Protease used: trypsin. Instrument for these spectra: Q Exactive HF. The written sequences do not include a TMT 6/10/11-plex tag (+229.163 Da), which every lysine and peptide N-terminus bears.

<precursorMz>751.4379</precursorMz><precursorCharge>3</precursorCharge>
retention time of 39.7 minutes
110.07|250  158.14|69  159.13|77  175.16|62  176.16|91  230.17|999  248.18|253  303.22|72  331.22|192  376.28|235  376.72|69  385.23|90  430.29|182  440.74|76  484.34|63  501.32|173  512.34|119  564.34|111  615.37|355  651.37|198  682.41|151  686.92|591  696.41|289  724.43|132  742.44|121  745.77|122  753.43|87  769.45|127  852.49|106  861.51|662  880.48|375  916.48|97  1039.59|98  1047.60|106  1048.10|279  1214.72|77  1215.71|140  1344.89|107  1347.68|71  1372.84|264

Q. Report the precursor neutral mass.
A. Mass (neutral) 2251.292 Da, computed as (m/z − 1.00728) × 3.

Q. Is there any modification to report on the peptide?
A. No reportable modification.

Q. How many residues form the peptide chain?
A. Peptide length = 15 residues.

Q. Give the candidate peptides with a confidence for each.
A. TVANHQPGKPLSGMK (0.99)

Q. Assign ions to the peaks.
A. 376.28: y1 | 564.34: y3 | 651.37: y4 | 861.51: y6 | 1372.84: y9 | 686.92: y9++ | 331.22: b1 | 430.29: b2 | 501.32: b3 | 615.37: b4 | 376.72: b5++ | 880.48: b6 | 440.74: b6++ | 696.41: b9++ | 742.44: y10-NH3++ | 303.22: a1 | 852.49: a6 | 745.77: precursor-NH3+++ | 512.34: internal PGK | 110.07: imm. H | 230.17: cleaved tag

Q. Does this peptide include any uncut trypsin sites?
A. No.